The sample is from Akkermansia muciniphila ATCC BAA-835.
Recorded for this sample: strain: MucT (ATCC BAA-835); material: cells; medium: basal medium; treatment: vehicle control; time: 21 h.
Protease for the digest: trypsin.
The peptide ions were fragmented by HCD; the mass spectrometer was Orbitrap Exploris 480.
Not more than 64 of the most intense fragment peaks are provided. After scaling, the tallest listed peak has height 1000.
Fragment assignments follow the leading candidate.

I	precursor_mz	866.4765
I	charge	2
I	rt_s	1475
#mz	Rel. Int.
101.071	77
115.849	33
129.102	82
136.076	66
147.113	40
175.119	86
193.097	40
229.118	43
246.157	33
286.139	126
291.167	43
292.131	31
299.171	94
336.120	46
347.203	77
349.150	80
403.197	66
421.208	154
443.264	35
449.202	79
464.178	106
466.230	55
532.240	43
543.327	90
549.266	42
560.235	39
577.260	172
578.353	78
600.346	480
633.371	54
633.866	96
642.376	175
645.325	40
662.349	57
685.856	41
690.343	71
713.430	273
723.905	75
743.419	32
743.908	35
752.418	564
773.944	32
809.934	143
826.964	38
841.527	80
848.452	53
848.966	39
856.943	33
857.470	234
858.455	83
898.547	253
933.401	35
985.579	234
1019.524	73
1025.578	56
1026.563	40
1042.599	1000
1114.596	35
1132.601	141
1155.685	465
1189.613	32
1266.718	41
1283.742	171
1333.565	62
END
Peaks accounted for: y1 175.119 | y2 246.157 | y3 347.203 | y5 543.327 | y6 600.346 | y7 713.430 | y8 841.527 | y9 898.547 | y10 985.579 | y11 1042.599 | y12 1155.685 | y13 1283.742 | y13 2+ 642.376 | y14 2+ 723.905 | y15 2+ 752.418 | y16 2+ 809.934 | b2 229.118 | b3 286.139 | b4 449.202 | b5 577.260 | b6 690.343 | b10 1019.524 | b11 1132.601 | b12 1189.613 | y11-NH3 1025.578 | y13-NH3 1266.718 | y13-H2O 2+ 633.371 | y13-NH3 2+ 633.866 | y15-H2O 2+ 743.419 | b5-NH3 560.235 | b11-H2O 1114.596 | a4 421.208 | a5 549.266 | a6 662.349 | prec-H2O 2+ 857.470 | internal YQ 292.131 | internal QLG 299.171 | internal DGY 336.120 | internal GYQ 349.150 | internal DGYQ 464.178 | immonium Q 101.071 | immonium Y 136.076
Best hit: LDGYQLGSGKIGPVTAR 0.99
Modified residues: none | Elemental formula: C76H126N22O24 | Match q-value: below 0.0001 | Organism: Akkermansia muciniphila | Residues the ladder does not order: P13-V14